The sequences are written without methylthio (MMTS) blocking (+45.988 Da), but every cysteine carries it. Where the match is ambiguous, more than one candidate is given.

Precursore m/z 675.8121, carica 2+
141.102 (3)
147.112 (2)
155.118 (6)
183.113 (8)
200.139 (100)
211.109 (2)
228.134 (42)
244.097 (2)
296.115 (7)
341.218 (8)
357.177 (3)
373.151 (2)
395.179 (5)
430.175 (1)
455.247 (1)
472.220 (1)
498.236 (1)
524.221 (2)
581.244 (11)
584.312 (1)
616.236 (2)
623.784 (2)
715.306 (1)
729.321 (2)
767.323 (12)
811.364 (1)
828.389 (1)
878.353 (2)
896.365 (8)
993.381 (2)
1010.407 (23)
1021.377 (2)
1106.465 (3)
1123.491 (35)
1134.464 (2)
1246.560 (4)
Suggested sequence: NILNEWGEVCK
Confidence: very high, 99%
Mods: only the fixed ones; Elemental formula: C58H91N15O18S2; Precursor error: -0.8 ppm; Bond coverage: 8 of 10; Protein: Mesencephalic astrocyte-derived neurotrophic factor homolog (HPBE_LOCUS9231, A0A183FNV3); Species: Heligmosomoides polygyrus; Residues the ladder does not order: N1-I2, V9-C10
Marked peaks:
141.102 (3) "?"
147.112 (2) "y1"
155.118 (6) "?"
183.113 (8) "?"
200.139 (100) "a2"
211.109 (2) "b2-NH3"
228.134 (42) "b2"
244.097 (2) "?"
296.115 (7) "?"
341.218 (8) "b3"
357.177 (3) "int(LNE)"
373.151 (2) "int(EWG)"
395.179 (5) "y3"
430.175 (1) "int(NEW)"
455.247 (1) "?"
472.220 (1) "int(WGEV)"
498.236 (1) "?"
524.221 (2) "y4"
581.244 (11) "y5"
584.312 (1) "?"
616.236 (2) "?"
623.784 (2) "?"
715.306 (1) "?"
729.321 (2) "?"
767.323 (12) "y6"
811.364 (1) "?"
828.389 (1) "?"
878.353 (2) "y7-H2O"
896.365 (8) "y7"
993.381 (2) "y8-NH3"
1010.407 (23) "y8"
1021.377 (2) "?"
1106.465 (3) "y9-NH3"
1123.491 (35) "y9"
1134.464 (2) "?"
1246.560 (4) "?"

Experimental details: The biological source of the sample is Heligmosomoides polygyrus bakeri. The sample: material: excretory-secretory products; time: L4 stage (6 days post infection). Proteolysis: trypsin. The experiment used LTQ Orbitrap Elite as its mass spectrometer.